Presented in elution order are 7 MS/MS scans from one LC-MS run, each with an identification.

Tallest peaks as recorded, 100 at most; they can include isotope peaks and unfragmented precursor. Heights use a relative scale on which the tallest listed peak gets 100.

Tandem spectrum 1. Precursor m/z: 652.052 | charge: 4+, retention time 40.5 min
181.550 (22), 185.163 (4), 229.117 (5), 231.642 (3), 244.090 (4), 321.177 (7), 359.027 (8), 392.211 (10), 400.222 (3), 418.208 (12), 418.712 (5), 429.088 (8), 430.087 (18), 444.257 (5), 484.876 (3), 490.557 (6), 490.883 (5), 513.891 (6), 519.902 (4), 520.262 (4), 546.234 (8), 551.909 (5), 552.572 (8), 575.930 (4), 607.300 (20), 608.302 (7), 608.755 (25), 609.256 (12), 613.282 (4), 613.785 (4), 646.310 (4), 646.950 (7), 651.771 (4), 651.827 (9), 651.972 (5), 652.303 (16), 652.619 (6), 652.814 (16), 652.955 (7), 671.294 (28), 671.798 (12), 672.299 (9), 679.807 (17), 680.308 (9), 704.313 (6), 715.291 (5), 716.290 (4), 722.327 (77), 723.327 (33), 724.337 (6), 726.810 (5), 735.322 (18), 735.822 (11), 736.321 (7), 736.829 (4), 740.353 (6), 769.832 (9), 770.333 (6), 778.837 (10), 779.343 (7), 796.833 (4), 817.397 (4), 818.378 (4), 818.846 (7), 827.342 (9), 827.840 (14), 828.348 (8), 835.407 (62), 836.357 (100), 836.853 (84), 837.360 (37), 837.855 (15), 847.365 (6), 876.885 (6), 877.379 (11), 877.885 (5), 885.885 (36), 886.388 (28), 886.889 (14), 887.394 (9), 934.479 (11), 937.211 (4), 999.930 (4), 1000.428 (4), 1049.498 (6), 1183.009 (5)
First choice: LEHSKESQESADQSDVIDSQASSK (probable, 90%)
PTMs: none; Share of listed intensity explained: 73%
Fragment matches: 229.117 int ID | 244.090 int DQ | 321.177 y(3)+ | 392.211 y(4)+ | 418.208 y(8)++ | 418.712 y(8)++ isotope | 490.557 b(13)+++ | 520.262 y(5)+ | 607.300 y(6)+ | 608.302 y(6)+ isotope | 613.785 b(11)++ | 671.294 b(12)++ | 671.798 b(12)++ isotope | 672.299 b(12)++ 2nd isotope | 704.313 y(7)-H2O+ | 722.327 y(7)+ | 723.327 y(7)+ isotope | 724.337 y(7)+ 2nd isotope | 726.810 b(13)-NH3++ | 735.322 b(13)++ | 735.822 b(13)++ isotope | 736.321 b(13)++ 2nd isotope | 736.829 b(13)++ 3rd isotope | 769.832 b(14)-H2O++ | 770.333 b(14)-H2O++ isotope | 778.837 b(14)++ | 779.343 b(14)++ isotope | 817.397 y(8)-H2O+ | 818.378 y(8)-NH3+ | 827.342 b(15)-H2O++ | 827.840 b(15)-NH3++ | 828.348 b(15)-NH3++ isotope | 835.407 y(8)+ | 836.357 b(15)++ | 836.853 b(15)++ isotope | 837.360 b(15)++ 2nd isotope | 837.855 b(15)++ 3rd isotope | 876.885 b(16)-H2O++ | 877.379 b(16)-NH3++ | 877.885 b(16)-NH3++ isotope | 885.885 b(16)++ | 886.388 b(16)++ isotope | 886.889 b(16)++ 2nd isotope | 887.394 b(16)++ 3rd isotope | 934.479 y(9)+ | 999.930 b(18)++ | 1000.428 b(18)++ isotope | 1049.498 y(10)+

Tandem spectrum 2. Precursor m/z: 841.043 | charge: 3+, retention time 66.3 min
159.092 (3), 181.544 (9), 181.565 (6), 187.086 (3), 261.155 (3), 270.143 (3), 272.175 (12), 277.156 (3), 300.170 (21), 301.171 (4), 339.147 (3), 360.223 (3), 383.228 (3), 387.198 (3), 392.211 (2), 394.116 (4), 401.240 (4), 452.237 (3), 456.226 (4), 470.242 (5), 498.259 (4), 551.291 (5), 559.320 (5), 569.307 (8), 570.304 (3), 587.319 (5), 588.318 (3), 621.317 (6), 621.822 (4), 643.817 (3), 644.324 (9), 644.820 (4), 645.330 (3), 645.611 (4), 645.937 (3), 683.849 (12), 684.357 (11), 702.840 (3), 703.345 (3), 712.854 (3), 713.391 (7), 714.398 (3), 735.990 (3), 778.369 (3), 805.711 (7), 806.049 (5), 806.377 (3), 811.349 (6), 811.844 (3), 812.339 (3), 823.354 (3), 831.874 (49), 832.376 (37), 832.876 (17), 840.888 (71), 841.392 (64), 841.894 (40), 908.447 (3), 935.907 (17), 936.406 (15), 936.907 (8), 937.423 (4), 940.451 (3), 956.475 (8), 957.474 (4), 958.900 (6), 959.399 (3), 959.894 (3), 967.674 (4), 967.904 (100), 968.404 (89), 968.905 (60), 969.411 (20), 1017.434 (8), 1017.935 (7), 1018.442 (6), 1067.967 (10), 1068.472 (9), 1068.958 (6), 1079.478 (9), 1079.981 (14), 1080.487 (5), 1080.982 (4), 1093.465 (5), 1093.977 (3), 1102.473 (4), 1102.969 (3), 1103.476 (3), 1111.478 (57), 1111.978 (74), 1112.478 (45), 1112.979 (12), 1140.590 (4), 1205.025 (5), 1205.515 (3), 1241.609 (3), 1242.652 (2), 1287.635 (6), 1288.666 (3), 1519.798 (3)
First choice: IWSTVPTDEEDEM[+15.9949]EEATNRPR (probable, 90%)
PTMs: oxidation on M13; Share of listed intensity explained: 56%
Fragment matches: 159.092 immonium W | 272.175 y(2)+ | 300.170 b(2)+ | 301.171 b(2)+ isotope | 387.198 b(3)+ | 470.242 b(4)-H2O+ | 559.320 a(5)+ | 569.307 b(5)-H2O+ | 587.319 b(5)+ | 588.318 b(5)+ isotope | 811.349 y(13)++ | 811.844 y(13)++ isotope | 812.339 y(13)++ 2nd isotope | 935.907 y(16)-CH4SO++ | 936.406 y(16)-CH4SO++ isotope | 936.907 y(16)-CH4SO++ 2nd isotope | 958.900 y(16)-H2O++ | 959.399 y(16)-H2O++ isotope | 959.894 y(16)-H2O++ 2nd isotope | 967.904 y(16)++ | 968.404 y(16)++ isotope | 968.905 y(16)++ 2nd isotope | 969.411 y(16)++ 3rd isotope | 1017.434 y(17)++ | 1017.935 y(17)++ isotope | 1018.442 y(17)++ 2nd isotope | 1067.967 y(18)++ | 1068.472 y(18)++ isotope | 1079.478 y(19)-CH4SO++ | 1079.981 y(19)-CH4SO++ isotope | 1080.487 y(19)-CH4SO++ 2nd isotope | 1080.982 y(19)-CH4SO++ 3rd isotope | 1102.473 y(9)-NH3+ | 1103.476 y(9)-NH3+ isotope | 1111.478 y(19)++ | 1111.978 y(19)++ isotope | 1112.478 y(19)++ 2nd isotope | 1112.979 y(19)++ 3rd isotope

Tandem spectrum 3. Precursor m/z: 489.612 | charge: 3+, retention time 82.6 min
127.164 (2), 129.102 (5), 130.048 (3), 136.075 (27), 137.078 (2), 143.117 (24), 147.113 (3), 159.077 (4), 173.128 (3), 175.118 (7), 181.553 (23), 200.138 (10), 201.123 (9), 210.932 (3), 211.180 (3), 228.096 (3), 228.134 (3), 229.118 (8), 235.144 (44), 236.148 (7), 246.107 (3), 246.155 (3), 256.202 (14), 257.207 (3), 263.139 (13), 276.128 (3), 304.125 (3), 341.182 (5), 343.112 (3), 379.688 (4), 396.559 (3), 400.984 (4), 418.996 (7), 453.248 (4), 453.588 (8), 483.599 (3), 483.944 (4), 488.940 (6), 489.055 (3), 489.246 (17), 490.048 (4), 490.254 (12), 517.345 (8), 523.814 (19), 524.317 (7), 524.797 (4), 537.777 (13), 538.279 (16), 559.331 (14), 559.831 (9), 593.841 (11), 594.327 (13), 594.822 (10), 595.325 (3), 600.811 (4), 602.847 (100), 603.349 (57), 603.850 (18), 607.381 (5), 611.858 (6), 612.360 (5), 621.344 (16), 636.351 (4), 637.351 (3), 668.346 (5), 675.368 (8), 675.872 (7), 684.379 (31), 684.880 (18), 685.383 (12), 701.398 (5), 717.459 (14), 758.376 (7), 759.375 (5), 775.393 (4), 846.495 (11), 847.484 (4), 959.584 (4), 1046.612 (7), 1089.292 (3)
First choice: VYSASLESLLTKR (confident, 99%)
PTMs: none; Share of listed intensity explained: 59%
Fragment matches: 136.075 immonium Y | 137.078 immonium Y isotope | 159.077 int SA | 173.128 int SL-CO | 175.118 y(1)+ | 201.123 int SL | 228.096 int SAS-H2O | 235.144 a(2)+ | 236.148 a(2)+ isotope | 246.107 int SAS | 263.139 b(2)+ | 517.345 y(4)+ | 523.814 y(9)++ | 524.317 y(9)++ isotope | 559.331 y(10)++ | 559.831 y(10)++ isotope | 593.841 y(11)-H2O++ | 602.847 y(11)++ | 603.349 y(11)++ isotope | 603.850 y(11)++ 2nd isotope | 675.368 y(12)-H2O++ | 675.872 y(12)-H2O++ isotope | 684.379 y(12)++ | 684.880 y(12)++ isotope | 685.383 y(12)++ 2nd isotope | 717.459 y(6)+ | 846.495 y(7)+ | 959.584 y(8)+ | 1046.612 y(9)+

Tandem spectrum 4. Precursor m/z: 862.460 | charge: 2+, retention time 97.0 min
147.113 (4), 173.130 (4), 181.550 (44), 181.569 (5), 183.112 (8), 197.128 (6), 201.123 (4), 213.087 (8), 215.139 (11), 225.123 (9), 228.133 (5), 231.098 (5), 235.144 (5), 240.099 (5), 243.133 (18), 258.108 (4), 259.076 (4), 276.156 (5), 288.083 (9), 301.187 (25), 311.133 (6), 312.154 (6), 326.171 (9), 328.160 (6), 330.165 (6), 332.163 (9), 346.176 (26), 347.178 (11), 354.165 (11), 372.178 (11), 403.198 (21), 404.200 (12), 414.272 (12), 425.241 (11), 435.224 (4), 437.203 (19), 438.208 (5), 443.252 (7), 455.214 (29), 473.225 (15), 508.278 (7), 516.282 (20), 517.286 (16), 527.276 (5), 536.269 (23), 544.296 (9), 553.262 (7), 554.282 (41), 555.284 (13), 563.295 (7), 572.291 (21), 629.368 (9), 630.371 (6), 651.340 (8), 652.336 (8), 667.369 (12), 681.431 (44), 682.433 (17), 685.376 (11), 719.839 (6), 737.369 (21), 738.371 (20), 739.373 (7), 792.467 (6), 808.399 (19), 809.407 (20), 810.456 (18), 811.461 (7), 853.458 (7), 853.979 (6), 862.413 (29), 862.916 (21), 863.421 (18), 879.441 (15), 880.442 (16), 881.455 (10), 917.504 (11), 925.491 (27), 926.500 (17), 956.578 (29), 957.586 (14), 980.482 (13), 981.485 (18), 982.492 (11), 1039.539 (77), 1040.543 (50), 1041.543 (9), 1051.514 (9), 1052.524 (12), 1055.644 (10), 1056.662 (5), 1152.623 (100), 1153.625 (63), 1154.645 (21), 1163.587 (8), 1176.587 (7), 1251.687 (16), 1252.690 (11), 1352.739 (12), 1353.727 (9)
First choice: ELETVLNDEPGLLGPK (confident, 99%)
PTMs: none; Share of listed intensity explained: 50%
Fragment matches: 147.113 y(1)+ | 173.130 int TV-CO | 183.112 int TV-H2O | 201.123 int TV | 213.087 int ET-H2O | 215.139 a(2)+ | 225.123 b(2)-H2O+ | 228.133 int LN | 231.098 int ET | 243.133 b(2)+ | 301.187 y(3)+ | 312.154 int ETV-H2O | 330.165 int ETV | 354.165 b(3)-H2O+ | 372.178 b(3)+ | 414.272 y(4)+ | 443.252 int LETV | 455.214 b(4)-H2O+ | 473.225 b(4)+ | 544.296 a(5)+ | 554.282 b(5)-H2O+ | 555.284 b(5)-H2O+ isotope | 572.291 b(5)+ | 667.369 b(6)-H2O+ | 681.431 y(7)+ | 682.433 y(7)+ isotope | 685.376 b(6)+ | 792.467 y(8)-H2O+ | 853.458 p-H2O++ | 925.491 y(9)+ | 926.500 y(9)+ isotope | 1039.539 y(10)+ | 1040.543 y(10)+ isotope | 1041.543 y(10)+ 2nd isotope | 1152.623 y(11)+ | 1153.625 y(11)+ isotope | 1251.687 y(12)+ | 1252.690 y(12)+ isotope | 1352.739 y(13)+

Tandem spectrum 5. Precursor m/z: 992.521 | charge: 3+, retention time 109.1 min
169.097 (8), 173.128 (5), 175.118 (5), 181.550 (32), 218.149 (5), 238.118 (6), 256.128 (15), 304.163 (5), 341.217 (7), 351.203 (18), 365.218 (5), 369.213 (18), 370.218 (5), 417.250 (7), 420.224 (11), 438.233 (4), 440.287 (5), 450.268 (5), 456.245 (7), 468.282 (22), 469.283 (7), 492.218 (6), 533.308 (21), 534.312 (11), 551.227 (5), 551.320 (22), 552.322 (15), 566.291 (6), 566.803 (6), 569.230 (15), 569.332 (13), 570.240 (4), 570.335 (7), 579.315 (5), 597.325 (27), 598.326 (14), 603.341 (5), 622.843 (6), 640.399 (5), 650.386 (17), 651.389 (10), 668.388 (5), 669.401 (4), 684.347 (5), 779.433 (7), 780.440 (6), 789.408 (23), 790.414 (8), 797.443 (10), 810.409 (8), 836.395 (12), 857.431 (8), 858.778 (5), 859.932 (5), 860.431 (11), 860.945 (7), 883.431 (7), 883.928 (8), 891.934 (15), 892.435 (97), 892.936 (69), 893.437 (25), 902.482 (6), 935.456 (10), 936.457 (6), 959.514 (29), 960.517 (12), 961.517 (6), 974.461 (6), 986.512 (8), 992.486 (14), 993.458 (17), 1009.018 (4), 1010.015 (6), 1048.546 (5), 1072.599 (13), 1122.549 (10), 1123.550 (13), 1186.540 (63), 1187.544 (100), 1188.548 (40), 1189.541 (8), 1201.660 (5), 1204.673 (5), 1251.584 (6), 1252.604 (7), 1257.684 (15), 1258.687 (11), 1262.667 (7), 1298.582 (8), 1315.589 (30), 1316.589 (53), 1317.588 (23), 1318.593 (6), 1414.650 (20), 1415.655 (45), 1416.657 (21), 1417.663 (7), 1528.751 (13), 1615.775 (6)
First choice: SHNTEPGLVLTLGQGDVGQLGLGESVLER (confident, 99%)
PTMs: none; Share of listed intensity explained: 18%
Fragment matches: 175.118 y(1)+ | 304.163 y(2)+ | 417.250 y(3)+ | 551.227 b(5)-H2O+ | 566.291 b(11)-H2O++ | 569.230 b(5)+ | 603.341 y(5)+ | 622.843 b(12)-H2O++ | 789.408 y(7)+ | 790.414 y(7)+ isotope | 810.409 b(16)++ | 836.395 b(8)+ | 857.431 y(17)++ | 859.932 b(17)++ | 902.482 y(8)+ | 935.456 b(9)+ | 936.457 b(9)+ isotope | 959.514 y(9)+ | 960.517 y(9)+ isotope | 961.517 y(9)+ 2nd isotope | 986.512 p-H2O+++ | 1009.018 b(20)++ | 1048.546 b(10)+ | 1072.599 y(10)+ | 1257.684 y(12)+ | 1258.687 y(12)+ isotope | 1262.667 b(12)+
Likely also present: SLPASLVEPDFVM[+15.9949]TDFAK [z=2] - 218.149 y(2)+ | 365.218 y(3)+ | 369.213 b(4)+ | 456.245 b(5)+ | 797.443 b(8)+ | 974.461 y(8)+ | 1186.540 y(10)+ | 1315.589 y(11)+ | 1414.650 y(12)+

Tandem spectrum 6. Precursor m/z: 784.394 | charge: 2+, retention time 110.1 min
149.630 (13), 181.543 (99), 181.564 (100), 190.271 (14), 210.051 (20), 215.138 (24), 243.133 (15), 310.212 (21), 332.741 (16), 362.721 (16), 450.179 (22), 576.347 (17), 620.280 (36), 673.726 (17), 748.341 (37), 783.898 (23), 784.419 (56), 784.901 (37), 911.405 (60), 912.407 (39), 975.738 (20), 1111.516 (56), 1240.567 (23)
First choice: LTLESLYQAVC[+57.0215]DR (confident, 99%)
PTMs: carbamidomethylation on C11; Share of listed intensity explained: 43%
Fragment matches: 215.138 b(2)+ | 243.133 int LE | 310.212 b(3)-H2O+ | 450.179 y(3)+ | 620.280 y(5)+ | 748.341 y(6)+ | 911.405 y(7)+ | 912.407 y(7)+ isotope | 1111.516 y(9)+ | 1240.567 y(10)+

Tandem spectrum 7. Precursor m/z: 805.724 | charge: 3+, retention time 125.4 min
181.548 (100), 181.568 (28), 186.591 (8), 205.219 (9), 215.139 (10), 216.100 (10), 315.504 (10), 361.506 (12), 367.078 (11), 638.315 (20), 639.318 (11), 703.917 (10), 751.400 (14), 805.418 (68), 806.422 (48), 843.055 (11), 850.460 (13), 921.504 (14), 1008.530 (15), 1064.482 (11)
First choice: LTEDDETFLSANASAVLSQFEK (probable, 90%)
PTMs: none; Share of listed intensity explained: 25%
Fragment matches: 215.139 b(2)+ | 638.315 y(5)+ | 639.318 y(5)+ isotope | 751.400 y(6)+ | 850.460 y(7)+ | 921.504 y(8)+ | 1008.530 y(9)+ | 1064.482 b(9)+

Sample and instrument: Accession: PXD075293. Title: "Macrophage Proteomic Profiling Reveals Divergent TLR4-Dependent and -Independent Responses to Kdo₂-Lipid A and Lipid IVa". Material from Mus musculus was analysed. Sample conditions: strain: immortalized bone-marrow-derived macrophages (iBMDM); material: cells; genotype: wild type; treatment: Pam3CSK4 priming then transfected Kdo2-lipid A (double stimulation); time: 6 h priming then 24 h transfection. Digestion of the proteins employed trypsin. For these measurements the instrument was LTQ Orbitrap Elite and fragmentation was done by HCD.